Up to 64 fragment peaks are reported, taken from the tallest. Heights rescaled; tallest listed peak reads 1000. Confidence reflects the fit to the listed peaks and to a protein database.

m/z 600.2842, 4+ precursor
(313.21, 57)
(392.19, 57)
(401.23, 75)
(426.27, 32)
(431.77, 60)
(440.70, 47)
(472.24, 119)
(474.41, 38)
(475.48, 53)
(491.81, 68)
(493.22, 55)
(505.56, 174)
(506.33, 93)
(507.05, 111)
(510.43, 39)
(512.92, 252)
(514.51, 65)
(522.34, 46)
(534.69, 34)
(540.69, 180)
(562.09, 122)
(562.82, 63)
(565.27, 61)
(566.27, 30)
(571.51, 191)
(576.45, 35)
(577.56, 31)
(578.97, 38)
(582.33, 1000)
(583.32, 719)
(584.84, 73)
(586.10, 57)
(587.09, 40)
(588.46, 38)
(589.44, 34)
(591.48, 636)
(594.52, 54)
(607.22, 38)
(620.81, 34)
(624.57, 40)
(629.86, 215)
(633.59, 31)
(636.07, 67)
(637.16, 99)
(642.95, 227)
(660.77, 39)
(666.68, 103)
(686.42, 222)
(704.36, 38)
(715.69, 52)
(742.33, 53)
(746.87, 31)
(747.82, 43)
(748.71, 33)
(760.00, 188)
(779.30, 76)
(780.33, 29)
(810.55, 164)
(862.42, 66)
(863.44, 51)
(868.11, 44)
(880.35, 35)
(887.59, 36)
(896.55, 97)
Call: (tmtpro)-STNGDTFLGGEDFDQALLR and a calcium ion in place of two protons (+37.947 Da), position not fixed by the fragments
Match confidence: 0.90
From protein: Stress-70 protein, mitochondrial (Hspa9, P38647)
Protein positions: 266-284
Precursor neutral mass: 2397.108 Da
Peak annotations: 392.19 is b1+, 401.23 is y3+, 472.24 is y4+, 493.22 is b2+, 582.33 is y5-H2O+, 607.22 is b3+, 629.86 is y11++, 686.42 is y12++, 760.00 is y13++ or b12-H2O++, 779.30 is b5+, 780.33 is b5+ isotope, 810.55 is y14++, 880.35 is b6+, 896.55 is y16++

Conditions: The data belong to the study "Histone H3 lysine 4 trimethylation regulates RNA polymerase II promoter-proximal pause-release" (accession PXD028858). Origin (species): Mus musculus. Cell lysates immunoprecipitated with anti-RNAPII (8WG16) or IgG, on-bead trypsin/LysC digestion, TMTpro labelling, pooled, high-pH reversed-phase fractionation into 4 fractions plus unfractionated; nanoAcquity LC on Orbitrap Fusion Lumos. Recorded for this sample: strain: E14 embryonic stem cells, DPY30-mAID; material: cells; extract: immunoprecipitate; mixed conditions: vehicle (DMSO) 0 h and auxin 8 h; anti-RNA polymerase II and IgG control pull-downs. Protein digestion was performed with trypsin. Spectra were recorded on Orbitrap Fusion Lumos using CID fragmentation. The fragment scans are low resolution (about ±0.5 m/z).